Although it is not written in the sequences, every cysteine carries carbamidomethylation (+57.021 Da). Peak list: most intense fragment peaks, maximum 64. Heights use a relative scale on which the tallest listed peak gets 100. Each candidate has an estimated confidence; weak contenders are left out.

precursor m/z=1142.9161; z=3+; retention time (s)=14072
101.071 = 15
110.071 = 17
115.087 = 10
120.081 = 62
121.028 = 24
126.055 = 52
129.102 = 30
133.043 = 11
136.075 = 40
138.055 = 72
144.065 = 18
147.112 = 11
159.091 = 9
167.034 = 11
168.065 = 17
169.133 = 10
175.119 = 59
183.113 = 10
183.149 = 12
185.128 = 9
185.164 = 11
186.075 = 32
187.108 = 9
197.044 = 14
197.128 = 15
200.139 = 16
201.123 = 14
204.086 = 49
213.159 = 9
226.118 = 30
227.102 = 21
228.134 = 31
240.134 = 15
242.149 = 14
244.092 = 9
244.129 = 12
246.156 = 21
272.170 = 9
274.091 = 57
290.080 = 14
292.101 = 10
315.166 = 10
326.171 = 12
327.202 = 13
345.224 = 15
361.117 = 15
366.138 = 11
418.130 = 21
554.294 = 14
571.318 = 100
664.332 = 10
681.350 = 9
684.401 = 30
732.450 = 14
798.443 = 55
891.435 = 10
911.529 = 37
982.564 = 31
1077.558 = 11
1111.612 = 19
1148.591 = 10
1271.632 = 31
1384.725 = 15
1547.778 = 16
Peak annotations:
101.071  immonium Q
120.081  immonium F
133.043  immonium C(cam)
136.075  immonium Y
175.119  y1
185.128  internal AL
185.164  internal VL-CO
187.108  internal SV
200.139  internal LN-CO
213.159  internal VL
227.102  internal PE
228.134  internal LN
240.134  b3-H2O
244.129  internal KD
246.156  y2
290.080  internal CE
315.166  b4
326.171  internal PEV
327.202  internal VLN
345.224  y3
361.117  internal CEA
554.294  y5-NH3
571.318  y5
684.401  y6
798.443  y7
911.529  y8
982.564  y9
1111.612  y10
1271.632  y11
1384.725  y12
1547.778  y13
Leading candidate: ASVGFGGSCFQKDVLNLVYLCEALNLPEVAR
Estimated confidence: probable, 90%
Lower-ranked matches: n/a
Modified residues: only the fixed ones
Molecular formula: C152H240N40O46S2
Monoisotopic mass: 3425.7112 Da
From protein: UDP-glucose 6-dehydrogenase (UGDH, O60701)
Measured neutral mass: 3425.726 Da

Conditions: The sample analysed here came from Homo sapiens. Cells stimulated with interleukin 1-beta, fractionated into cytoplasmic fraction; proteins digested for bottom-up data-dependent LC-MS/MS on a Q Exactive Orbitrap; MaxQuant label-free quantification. The sample: strain: HUVEC (primary human umbilical vein endothelial cells); material: endothelial cells; treatment: interleukin 1-beta; extract: cytoplasmic fraction; method: Q Exactive, data-dependent acquisition, label-free. The peptides come from proteins digested with trypsin. The peptide ions were fragmented by HCD.